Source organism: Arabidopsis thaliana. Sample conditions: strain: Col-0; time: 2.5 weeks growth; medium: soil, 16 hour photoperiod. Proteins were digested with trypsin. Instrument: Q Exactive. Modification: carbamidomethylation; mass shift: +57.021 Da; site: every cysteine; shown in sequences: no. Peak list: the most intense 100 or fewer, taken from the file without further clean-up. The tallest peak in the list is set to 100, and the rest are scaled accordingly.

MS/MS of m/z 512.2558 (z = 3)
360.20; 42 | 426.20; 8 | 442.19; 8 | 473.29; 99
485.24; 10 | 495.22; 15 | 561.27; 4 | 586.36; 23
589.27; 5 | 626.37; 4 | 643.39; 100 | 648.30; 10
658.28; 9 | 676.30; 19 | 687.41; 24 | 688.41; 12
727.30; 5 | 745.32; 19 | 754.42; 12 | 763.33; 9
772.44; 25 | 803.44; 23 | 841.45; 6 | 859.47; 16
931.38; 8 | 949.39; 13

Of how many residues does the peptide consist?
Its length is 15 residues.

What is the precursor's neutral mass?
Subtract 1.00728 from the m/z and multiply the result by 3: 1533.746 Da.

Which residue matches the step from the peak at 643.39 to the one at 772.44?
gap=129.05; residue=glutamate (E); residue mass=129.04

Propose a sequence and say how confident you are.
SPAEGAYSEGLLNAR
How sure: very high, 99%

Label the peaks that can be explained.
y3+ 360.20; internal PAEGA 426.20; b5+ 442.19; y4+ 473.29; b6-H2O+ 495.22; y5+ 586.36; y6-NH3+ 626.37; y6+ 643.39; a7+ 648.30; b7-H2O+ 658.28; b7+ 676.30; b8-H2O+ 745.32; y7-H2O+ 754.42; b8+ 763.33; y7+ 772.44; y8-H2O+ 841.45; y8+ 859.47; b10-H2O+ 931.38; b10+ 949.39